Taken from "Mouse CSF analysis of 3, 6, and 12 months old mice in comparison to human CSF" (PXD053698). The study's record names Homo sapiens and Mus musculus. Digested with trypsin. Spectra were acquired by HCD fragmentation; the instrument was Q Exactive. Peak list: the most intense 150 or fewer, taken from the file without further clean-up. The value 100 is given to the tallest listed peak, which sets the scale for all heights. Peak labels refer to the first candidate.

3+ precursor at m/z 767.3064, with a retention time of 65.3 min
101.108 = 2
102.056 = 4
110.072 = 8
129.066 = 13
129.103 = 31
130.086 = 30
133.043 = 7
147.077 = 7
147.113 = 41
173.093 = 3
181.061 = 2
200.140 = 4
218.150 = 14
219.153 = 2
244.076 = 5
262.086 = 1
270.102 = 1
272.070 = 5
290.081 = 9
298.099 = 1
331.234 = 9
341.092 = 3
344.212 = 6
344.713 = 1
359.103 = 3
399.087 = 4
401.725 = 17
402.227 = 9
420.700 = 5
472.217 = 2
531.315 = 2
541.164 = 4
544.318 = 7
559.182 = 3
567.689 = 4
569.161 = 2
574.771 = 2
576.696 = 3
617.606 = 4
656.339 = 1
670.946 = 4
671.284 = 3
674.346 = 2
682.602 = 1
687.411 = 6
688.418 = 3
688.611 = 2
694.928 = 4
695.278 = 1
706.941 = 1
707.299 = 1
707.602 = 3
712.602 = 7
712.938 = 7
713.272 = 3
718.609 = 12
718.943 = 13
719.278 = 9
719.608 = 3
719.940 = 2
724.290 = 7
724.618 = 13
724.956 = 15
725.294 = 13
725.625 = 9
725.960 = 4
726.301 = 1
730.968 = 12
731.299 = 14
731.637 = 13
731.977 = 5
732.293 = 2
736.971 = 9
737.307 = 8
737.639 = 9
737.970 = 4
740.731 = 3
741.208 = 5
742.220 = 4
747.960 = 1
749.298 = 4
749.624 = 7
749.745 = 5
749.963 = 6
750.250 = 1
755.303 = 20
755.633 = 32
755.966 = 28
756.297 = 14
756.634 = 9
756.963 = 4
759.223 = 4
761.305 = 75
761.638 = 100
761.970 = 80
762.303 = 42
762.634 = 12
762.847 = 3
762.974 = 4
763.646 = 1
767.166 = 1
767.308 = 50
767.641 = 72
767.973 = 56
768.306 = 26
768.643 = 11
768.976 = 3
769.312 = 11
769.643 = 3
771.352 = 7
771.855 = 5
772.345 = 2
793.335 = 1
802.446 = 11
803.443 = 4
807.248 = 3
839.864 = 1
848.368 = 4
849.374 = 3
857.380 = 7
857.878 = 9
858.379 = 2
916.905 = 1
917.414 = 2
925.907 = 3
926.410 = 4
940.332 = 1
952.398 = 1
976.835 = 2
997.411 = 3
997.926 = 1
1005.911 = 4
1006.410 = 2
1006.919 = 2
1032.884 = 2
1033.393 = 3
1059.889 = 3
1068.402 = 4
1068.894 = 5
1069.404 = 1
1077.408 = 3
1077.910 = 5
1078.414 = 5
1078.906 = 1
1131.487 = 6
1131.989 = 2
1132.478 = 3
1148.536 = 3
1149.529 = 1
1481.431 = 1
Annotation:
ion	m/z
parent-H2O 3+ 13C	761.638
parent-H2O 3+ 13C2	761.970
parent-H2O 3+	761.305
parent 3+ 13C	767.641
parent 3+ 13C2	767.973
parent 3+	767.308
parent-H2O 3+ 13C3	762.303
y1	147.113
y1-H2O	129.103
y1-NH3	130.086
parent 3+ 13C3	768.306
y7 2+	401.725
y18 3+ 13C2	724.956
y2	218.150
y18 3+ 13C	724.618
y18 3+ 13C3	725.294
y7	802.446
y3	331.234
y15 2+ 13C	857.878
b2	290.081
y7 2+ 13C	402.227
imm(H)	110.072
imm(C(cam))	133.043
y15 2+	857.380
y18 3+	724.290
y6 2+	344.212
y6	687.411
b18 2+ 13C	1077.910
b18 2+ 13C2	1078.414
b12 2+	749.745
b2-H2O	272.070
a1	102.056
y16 2+ 13C	926.410
b9-H2O 2+	567.689
y17 3+	670.946
b18-H2O 2+	1068.402
y15-H2O 2+	848.368
y2-H2O	200.140
b6 2+	399.087
y17 2+	1005.911
y7 13C	803.443
y16 3+	617.606
b9 2+	576.696
y17-NH3 2+	997.411
y6 13C	688.418
b17-H2O 2+ 13C	1033.393
y10	1148.536
b12-H2O 2+	740.731
b18 2+	1077.408
b13 2+	807.248
y17 3+ 13C	671.284
y16 2+	925.907
y17 2+ 13C	1006.410
y16-H2O 2+ 13C	917.414
b17-H2O 2+	1032.884
y15 2+ 13C2	858.379
y17 2+ 13C2	1006.919
b4-H2O	569.161
y10 2+	574.771
b16-NH3 2+	976.835
y5	531.315
imm(K)	101.108
DRAE internal	472.217
y2 13C	219.153
a2	262.086
C[Carbamidomethyl]H internal	298.099
y16-H2O 2+	916.905
C[Carbamidomethyl]H-CO internal	270.102
y6 2+ 13C	344.713
b12 2+ 13C	750.250
b18 2+ 13C3	1078.906
ID: EC[Carbamidomethyl]C[Carbamidomethyl]HGDLLEC[Carbamidomethyl]ADDRAELAK with a calcium ion in place of two protons (+37.947 Da) (unlocalised)
Reliability: 0.90
Protein: Albumin (Alb, P07724)
Location: 268-286
Species: Mus musculus